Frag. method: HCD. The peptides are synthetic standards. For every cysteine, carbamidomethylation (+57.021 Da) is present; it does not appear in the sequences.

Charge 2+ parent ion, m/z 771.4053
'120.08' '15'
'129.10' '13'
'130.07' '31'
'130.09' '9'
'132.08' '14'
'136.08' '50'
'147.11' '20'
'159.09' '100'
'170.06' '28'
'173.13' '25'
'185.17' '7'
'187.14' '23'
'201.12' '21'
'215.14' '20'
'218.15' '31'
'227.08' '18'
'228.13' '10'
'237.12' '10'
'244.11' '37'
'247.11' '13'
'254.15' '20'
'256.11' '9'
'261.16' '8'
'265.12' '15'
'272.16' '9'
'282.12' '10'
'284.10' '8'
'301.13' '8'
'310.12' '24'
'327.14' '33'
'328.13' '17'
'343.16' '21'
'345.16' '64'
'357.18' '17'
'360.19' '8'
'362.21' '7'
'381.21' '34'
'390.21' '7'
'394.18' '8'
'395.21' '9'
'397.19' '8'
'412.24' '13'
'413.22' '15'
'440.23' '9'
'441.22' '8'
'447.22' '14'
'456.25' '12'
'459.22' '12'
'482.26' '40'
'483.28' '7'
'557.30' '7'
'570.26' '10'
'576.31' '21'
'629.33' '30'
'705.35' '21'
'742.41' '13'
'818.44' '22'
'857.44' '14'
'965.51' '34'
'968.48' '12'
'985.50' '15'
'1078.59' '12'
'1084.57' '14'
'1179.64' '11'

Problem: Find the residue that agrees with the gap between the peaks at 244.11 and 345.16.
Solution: Subtraction gives 101.05, which matches the residue mass of threonine (T) (101.05).

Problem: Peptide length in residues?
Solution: 13 residues long.

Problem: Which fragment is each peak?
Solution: 147.11 is y1+ +K | 218.15 is y2+ +A | 381.21 is y3+ +Y | 482.26 is y4+ +T | 629.33 is y5+ +F | 742.41 is y6+ +I | 857.44 is y7+ +D | 985.50 is y8+ +Q | 1084.57 is y9+ +V | 244.11 is b2+ +WG | 345.16 is b3+ +T | 129.10 is y1-H2O+ | 130.09 is y1-NH3+ | 201.12 is y2-NH3+ | 968.48 is y8-NH3+ | 1179.64 is y10-H2O+ | 327.14 is b3-H2O+ | 440.23 is b4-H2O+ | 187.14 is internal-TL-CO | 215.14 is internal-TL | 228.13 is internal-VQ | 237.12 is internal-TY-CO | 247.11 is internal-TY-H2O | 254.15 is internal-GTL-H2O | 261.16 is internal-IF | 265.12 is internal-TY | 272.16 is internal-GTL | 343.16 is internal-VQD | 357.18 is internal-QDI | 362.21 is internal-IFT | 456.25 is internal-LVQD | 120.08 is imm. F | 136.08 is imm. Y | 159.09 is imm. W

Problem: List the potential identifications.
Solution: WGTLVQDIFTYAK
Match confidence: firm, 99%
Likely interfering peptide: SLYTLFLESVQSR/2 at m/z 771.91, with 390.21 is y3+ | 576.31 is y5+ | 705.35 is y6+ | 818.44 is y7+ | 965.51 is y8+ | 1078.59 is y9+